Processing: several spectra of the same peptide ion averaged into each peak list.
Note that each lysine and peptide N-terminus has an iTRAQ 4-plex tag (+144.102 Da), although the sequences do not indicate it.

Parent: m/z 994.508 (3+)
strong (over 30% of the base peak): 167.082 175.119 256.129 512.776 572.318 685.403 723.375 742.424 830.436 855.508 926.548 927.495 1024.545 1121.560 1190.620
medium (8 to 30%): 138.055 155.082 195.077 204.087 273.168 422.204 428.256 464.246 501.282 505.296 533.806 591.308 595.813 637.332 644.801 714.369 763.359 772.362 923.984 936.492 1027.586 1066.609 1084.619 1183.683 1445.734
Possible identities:
* QVEALGLATGVSPAPGTPS[Phospho]PPPAATVTDR (prob. 99%)
Modified residues: phosphorylation on S19; Intensity explained: 77%; Bond coverage: 17 of 28; Source protein: Smoothelin-like protein 2 (Smtnl2, Q8CI12); Residues the ladder does not order: V2-E3, S12-A14, P15-T17, P18-S19, P22-A24, T25-D28
Ions assigned: 175.119 = y_1+ | 591.308 = y_5+ | 830.436 = y_8+ | 927.495 = y_9+ | 464.246 = y_9++ | 1024.545 = y_10+ | 512.776 = y_10++ | 644.801 = y_12++ | 772.362 = y_15++ | 273.168 = b_1+ | 501.282 = b_3+ | 572.318 = b_4+ | 685.403 = b_5+ | 742.424 = b_6+ | 855.508 = b_7+ | 926.548 = b_8+ | 1027.586 = b_9+ | 1084.619 = b_10+ | 1183.683 = b_11+ | 1190.620 = y_12-H3PO4+ | 595.813 = y_12-H3PO4++ | 1445.734 = y_15-H3PO4+ | 723.375 = y_15-H3PO4++ | 763.359 = y_15-H2O++ | 1066.609 = b_10-H2O+ | 155.082 = internal PG | 256.129 = internal SPA

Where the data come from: The sample material stems from Mus musculus. The fragmentation method was HCD.